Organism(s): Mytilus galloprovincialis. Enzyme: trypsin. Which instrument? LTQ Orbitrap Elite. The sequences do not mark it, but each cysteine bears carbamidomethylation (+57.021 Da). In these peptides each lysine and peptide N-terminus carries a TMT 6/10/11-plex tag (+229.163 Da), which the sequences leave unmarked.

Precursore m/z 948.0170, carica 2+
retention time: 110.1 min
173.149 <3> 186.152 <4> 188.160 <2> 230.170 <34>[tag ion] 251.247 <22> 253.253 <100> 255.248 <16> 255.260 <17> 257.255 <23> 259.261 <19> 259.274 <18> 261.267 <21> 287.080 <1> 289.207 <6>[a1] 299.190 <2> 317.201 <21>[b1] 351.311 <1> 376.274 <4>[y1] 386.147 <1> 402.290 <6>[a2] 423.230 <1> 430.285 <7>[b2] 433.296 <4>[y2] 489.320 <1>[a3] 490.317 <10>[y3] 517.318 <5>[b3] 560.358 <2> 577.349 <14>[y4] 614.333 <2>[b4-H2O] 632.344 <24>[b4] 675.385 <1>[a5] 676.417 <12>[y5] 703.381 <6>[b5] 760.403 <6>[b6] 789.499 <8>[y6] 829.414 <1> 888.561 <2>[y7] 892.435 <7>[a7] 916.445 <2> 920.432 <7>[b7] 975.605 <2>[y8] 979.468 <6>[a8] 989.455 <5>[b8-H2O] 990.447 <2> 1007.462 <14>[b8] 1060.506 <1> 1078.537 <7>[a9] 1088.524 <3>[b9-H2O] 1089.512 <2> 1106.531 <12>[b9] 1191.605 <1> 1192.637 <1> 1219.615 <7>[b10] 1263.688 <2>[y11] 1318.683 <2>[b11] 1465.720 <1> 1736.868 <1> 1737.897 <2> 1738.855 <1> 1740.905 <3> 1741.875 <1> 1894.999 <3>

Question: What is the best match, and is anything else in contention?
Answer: SISDAGCSVIVSGGK [almost certain, 99%]

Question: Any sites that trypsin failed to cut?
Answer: Missed cleavages: none.

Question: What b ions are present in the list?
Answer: b1, b2, b3, b4, b5, b6, b7, b8, b9, b10 and b11.